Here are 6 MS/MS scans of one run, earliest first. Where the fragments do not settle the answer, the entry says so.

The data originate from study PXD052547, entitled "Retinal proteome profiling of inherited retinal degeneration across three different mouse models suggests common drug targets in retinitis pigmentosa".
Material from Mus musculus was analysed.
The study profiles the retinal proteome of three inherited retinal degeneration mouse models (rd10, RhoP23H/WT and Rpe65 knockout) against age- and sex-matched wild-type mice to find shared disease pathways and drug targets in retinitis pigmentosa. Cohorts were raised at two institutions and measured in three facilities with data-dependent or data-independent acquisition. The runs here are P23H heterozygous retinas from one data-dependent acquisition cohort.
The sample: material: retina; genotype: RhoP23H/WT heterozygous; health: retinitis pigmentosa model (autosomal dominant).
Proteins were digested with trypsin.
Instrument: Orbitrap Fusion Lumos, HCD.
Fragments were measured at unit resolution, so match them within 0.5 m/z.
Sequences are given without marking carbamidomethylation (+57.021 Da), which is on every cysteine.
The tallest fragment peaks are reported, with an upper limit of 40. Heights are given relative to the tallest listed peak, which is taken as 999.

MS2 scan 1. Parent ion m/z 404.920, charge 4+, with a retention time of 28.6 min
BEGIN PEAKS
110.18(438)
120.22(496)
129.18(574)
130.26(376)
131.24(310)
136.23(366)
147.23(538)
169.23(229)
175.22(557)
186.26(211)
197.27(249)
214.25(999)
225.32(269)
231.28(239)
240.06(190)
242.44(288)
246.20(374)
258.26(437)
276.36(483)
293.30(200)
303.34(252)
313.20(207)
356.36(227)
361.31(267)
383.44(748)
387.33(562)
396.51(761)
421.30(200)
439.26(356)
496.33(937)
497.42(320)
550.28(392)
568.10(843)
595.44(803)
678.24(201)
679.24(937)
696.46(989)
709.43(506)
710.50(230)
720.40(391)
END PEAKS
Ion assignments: 175.22 is y1 +R, 387.33 is y7^2, 568.10 is y10^2 +DDM, 293.30 is b2 +EY, 356.36 is b6^2, 550.28 is b10^2, 136.23 is imm(Y)
Candidates:
#1 EYTSDDMSVAPEDR selected as M+2 (35%)
#2 CFPSDETCEKSEK (15%)
#3 something else (50%)
Different peptides fit this precursor.

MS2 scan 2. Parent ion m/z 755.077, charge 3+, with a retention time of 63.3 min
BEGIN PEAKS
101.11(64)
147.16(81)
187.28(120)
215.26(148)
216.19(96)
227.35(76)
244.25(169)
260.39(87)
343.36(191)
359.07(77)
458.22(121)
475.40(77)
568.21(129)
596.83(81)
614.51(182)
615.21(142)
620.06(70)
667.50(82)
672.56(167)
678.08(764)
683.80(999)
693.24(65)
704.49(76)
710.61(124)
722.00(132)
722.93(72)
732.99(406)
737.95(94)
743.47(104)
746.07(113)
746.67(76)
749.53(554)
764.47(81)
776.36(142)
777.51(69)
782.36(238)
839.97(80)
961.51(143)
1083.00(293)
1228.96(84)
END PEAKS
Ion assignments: 147.16 is y1 +K, 260.39 is y2 +L, 475.40 is y4 +SQ, 776.36 is y7 +SLT, 614.51 is y11^2, 782.36 is y14^2 +VVH, 722.00 is y19^3, 215.26 is b2 +VD, 343.36 is b3 +Q, 458.22 is b4 +D, 568.21 is b5-18, 187.28 is a2, 672.56 is y6-17 or a6, 777.51 is y7 isotope
Candidates:
#1 VDQDQNVVHPQLLSLTSQLK selected as M+1 (40%)
#2 VDQDQNVVHPQ[+0.9840]LLSLTSQLK (40%)
#3 something else (20%)

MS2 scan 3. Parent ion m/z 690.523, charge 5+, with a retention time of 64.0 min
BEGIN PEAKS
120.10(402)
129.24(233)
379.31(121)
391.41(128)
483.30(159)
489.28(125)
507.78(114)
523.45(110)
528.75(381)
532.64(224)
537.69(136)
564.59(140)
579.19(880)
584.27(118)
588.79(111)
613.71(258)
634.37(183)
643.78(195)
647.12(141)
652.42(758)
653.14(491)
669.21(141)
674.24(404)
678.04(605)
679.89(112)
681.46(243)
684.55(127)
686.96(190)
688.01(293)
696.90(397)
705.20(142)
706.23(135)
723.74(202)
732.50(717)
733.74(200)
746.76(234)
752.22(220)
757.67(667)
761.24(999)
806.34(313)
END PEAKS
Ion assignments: 757.67 is y6, 379.31 is y6^2, 652.42 is y11^2, 732.50 is y12^2 +C, 588.79 is b10^2, 696.90 is b12^2 +TD, 761.24 is b13^2 +Q, 564.59 is b15^3 +IG, 584.27 is a6, 686.96 is parent-18^5, 120.10 is imm(F)
Candidates:
#1 EGSSHNWQHITDQIGM[+15.9949]FCFTGLKPEQVER selected as M+1 (30%)
#2 EGSSHN[+0.9840]WQHITDQIGM[+15.9949]FCFTGLKPEQVER (20%)
#3 EGSSHNWQHITDQ[+0.9840]IGM[+15.9949]FCFTGLKPEQVER (15%)
#4 EGSSHNWQ[+0.9840]HITDQIGM[+15.9949]FCFTGLKPEQVER (10%)
#5 something else (25%)

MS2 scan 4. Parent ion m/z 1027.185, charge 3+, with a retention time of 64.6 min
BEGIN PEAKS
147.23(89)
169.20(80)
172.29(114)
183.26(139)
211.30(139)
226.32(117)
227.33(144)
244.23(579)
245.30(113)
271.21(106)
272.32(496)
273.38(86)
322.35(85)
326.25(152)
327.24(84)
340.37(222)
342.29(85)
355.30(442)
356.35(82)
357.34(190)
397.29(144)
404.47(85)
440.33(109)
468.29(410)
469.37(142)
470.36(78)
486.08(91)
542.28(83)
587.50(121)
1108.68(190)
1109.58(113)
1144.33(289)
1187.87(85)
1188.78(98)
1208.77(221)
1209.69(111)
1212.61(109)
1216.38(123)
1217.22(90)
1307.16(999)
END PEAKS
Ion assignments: 147.23 is y1 +K, 244.23 is y2 +P, 357.34 is y3 +L, 1108.68 is y20^2, 1144.33 is y21^2 +A, 1208.77 is y22^2 +E, 211.30 is b2 +LP, 468.29 is b4 +EQ, 397.29 is b7^2 +PVE, 226.32 is y2-18, 322.35 is b3-18, 1188.78 is b22-18^2, 183.26 is a2, 440.33 is a4, 340.37 is b3 or y3-17
Candidates:
#1 LPEQPVEAPSEIADSSMTRPQ[+0.9840]ESLELPK (50%)
#2 LPEQPVEAPSEIADSSMTRPQESLELPK selected as M+1 (20%)
#3 something else (30%)
The 1 Da shift has two readings: isotope or deamidation.

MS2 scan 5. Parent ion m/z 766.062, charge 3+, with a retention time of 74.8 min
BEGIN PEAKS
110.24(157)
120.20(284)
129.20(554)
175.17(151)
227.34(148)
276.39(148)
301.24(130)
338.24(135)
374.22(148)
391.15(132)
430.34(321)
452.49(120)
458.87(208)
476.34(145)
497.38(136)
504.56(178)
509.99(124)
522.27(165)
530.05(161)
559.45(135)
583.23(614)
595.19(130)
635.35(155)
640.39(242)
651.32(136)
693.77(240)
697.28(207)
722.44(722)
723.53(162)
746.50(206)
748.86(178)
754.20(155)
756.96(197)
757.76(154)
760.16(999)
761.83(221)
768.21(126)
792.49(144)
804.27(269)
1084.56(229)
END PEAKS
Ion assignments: 175.17 is y1 +R, 338.24 is y2 +Y, 522.27 is y4 +AL, 635.35 is y5 +L, 722.44 is y6 +S, 430.34 is y7^2 +H, 583.23 is y10^2 +FTG, 697.28 is y12^2 +ID, 746.50 is y13^2 +V, 391.15 is b3 +KFD, 452.49 is b8^2, 374.22 is b3-17, 804.27 is b7 or y14^2, 120.20 is imm(F), 723.53 is y6 isotope
Candidates:
#1 KFDLGQDVIDFTGHSLALYR selected as M+1 (70%)
#2 KFDLGQ[+0.9840]DVIDFTGHSLALYR (10%)
#3 something else (20%)
The 1 Da shift has two readings: isotope or deamidation.

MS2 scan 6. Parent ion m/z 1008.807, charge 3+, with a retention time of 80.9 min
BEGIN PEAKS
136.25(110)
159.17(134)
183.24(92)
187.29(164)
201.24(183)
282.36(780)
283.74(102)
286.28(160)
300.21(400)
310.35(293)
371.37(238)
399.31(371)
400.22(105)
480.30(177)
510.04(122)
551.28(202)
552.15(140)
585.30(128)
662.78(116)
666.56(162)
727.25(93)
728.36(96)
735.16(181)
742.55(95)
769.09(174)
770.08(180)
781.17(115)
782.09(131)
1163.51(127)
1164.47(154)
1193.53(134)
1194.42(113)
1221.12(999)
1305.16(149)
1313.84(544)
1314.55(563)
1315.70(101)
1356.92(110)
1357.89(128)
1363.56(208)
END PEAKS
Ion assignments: 310.35 is y2 +YK, 480.30 is y4 +GI, 551.28 is y5 +A, 666.56 is y6 +D, 781.17 is y7 +D, 1193.53 is y11, 1356.92 is y12 +Y, 1163.51 is y21^2, 1313.84 is y23^2 +WN, 1363.56 is y24^2 +V, 201.24 is b2 +IS, 300.21 is b3 +V, 399.31 is b4 +V, 585.30 is b5 +W, 183.24 is b2-18, 282.36 is b3-18, 371.37 is a4, 136.25 is imm(Y), 159.17 is imm(W), 400.22 is b4 isotope, 1194.42 is y11 isotope
Candidates:
#1 ISVVWNDDDSSTLTIYNANIDDAGIYK, carrying a sodium ion in place of a proton (+21.982 Da) at an undetermined site (90%)